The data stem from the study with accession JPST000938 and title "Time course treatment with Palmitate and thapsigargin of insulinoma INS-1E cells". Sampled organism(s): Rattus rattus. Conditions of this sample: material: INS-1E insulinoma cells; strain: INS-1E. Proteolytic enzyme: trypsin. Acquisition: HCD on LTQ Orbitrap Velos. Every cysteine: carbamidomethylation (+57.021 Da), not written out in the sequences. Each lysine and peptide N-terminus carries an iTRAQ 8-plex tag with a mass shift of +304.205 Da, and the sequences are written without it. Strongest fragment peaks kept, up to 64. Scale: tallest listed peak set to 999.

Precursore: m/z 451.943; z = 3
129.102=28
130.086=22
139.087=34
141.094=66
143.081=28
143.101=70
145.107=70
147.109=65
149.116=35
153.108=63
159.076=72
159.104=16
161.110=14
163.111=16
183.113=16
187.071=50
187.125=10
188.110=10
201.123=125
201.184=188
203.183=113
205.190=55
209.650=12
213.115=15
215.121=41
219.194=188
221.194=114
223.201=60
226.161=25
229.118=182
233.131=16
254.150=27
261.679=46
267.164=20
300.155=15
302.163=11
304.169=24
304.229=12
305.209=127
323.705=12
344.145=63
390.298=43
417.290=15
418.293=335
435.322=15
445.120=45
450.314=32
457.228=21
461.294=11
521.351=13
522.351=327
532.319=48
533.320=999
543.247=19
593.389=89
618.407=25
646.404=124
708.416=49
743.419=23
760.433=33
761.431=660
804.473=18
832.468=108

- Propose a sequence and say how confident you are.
  LDLDAAK
Confidence: very high

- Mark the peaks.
  226.161 = y1(2+), 522.351 = y2, 261.679 = y2(2+), 593.389 = y3, 708.416 = y4, 418.293 = b1, 533.320 = b2, 646.404 = b3, 761.431 = b4, 832.468 = b5, 804.473 = y5-17, 743.419 = b4-18, 390.298 = a1, 618.407 = a3, 143.081 = int AA, 159.076 = int DA-28, 187.071 = int DA, 201.123 = int DL-28, 229.118 = int DL, 300.155 = int LDA, 344.145 = int DLD, 305.209 = intact tag

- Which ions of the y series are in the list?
  y1, y2, y3 and y4.

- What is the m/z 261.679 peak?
  The signal at m/z 261.679 corresponds to y2(2+), namely the last 2 residues (AK), charge 2+.

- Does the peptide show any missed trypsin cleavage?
  The peptide contains none.